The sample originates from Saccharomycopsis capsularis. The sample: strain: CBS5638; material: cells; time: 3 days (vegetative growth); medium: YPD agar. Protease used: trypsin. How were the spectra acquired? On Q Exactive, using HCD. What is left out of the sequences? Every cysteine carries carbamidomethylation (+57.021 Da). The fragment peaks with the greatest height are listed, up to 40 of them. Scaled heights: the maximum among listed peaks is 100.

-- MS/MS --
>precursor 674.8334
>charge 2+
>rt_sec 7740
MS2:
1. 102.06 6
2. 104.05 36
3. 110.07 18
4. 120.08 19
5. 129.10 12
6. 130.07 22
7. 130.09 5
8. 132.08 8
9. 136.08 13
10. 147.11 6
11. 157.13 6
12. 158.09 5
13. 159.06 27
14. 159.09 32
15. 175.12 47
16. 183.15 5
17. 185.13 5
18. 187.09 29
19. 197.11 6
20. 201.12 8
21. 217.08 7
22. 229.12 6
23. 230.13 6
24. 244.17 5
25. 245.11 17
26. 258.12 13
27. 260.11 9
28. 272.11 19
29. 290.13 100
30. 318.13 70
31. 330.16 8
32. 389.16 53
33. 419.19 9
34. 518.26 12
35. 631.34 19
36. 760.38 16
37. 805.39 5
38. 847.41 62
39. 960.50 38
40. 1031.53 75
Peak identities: {"y1 +R": 175.12, "y3 +ED": 419.19, "y4 +V": 518.26, "y5 +L": 631.34, "y6 +E": 760.38, "y7 +S": 847.41, "y8 +L": 960.50, "y9 +A": 1031.53, "b2 +MW": 318.13, "b3 +A": 389.16, "y1-NH3": 158.09, "a2": 290.13, "internal AL-CO": 157.13, "internal AL": 185.13, "internal LS": 201.12, "internal SE": 217.08, "internal VE": 229.12, "internal WA-CO": 230.13, "internal WA": 258.12, "internal LSE": 330.16, "imm E": 102.06, "imm M": 104.05, "imm W": 159.09}
Top candidate: MWALSELVEDR (99%)
Formula: C59H93N15O19S
Error: +2.2 ppm
Cleavages seen: 8 of 10
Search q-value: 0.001
Source protein: COPII subunit (DASC09_005790, A0AAV5QFY2)
Position in protein: 934-944
Observed mass: 1347.652 Da
Stretches of unproven order: M1-W2, E9-D10